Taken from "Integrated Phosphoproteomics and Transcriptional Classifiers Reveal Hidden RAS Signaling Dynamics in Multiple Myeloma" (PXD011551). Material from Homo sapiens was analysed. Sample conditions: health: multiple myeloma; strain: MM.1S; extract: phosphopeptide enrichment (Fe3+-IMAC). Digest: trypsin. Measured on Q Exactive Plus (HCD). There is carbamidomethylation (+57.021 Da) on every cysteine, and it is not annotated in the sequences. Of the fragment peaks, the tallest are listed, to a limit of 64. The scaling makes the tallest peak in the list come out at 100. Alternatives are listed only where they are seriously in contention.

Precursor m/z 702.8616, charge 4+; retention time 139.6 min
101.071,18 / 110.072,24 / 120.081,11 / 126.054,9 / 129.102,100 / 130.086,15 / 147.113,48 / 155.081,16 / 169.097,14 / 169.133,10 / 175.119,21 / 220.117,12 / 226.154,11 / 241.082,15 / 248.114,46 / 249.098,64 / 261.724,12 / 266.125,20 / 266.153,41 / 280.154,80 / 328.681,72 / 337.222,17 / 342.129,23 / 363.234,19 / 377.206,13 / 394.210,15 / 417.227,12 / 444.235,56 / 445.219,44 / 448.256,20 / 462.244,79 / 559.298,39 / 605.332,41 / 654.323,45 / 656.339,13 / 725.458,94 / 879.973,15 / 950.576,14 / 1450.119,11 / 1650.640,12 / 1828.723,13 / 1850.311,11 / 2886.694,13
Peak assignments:
  147.113 y1
  725.458 y7
  363.234 y7++
  950.576 y10
  266.125 b2
  462.244 b4
  559.298 b5
  280.154 b5++
  328.681 b6++
  377.206 b7++
  129.102 y1-H2O
  130.086 y1-NH3
  879.973 y17-H3PO4++
  248.114 b2-H2O
  249.098 b2-NH3
  444.235 b4-H2O
  445.219 b4-NH3
  101.071 a1
  155.081 internal PG
  169.097 internal PA
  394.210 internal PPAQ
  110.072 Imm-H
Peptide: QHPVPPPAQNQNQVRS[Phospho]PGAPGPLTLK (0.90)
Molecular formula: C120H195N38O38P
Precursor mass error: -2.1 ppm
Bonds covered: 8 of 25
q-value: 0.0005
Species: Homo sapiens
Residues whose order the peaks leave open: Q1-H2, P3-V4, A8-S16, P17-A19, P20-L25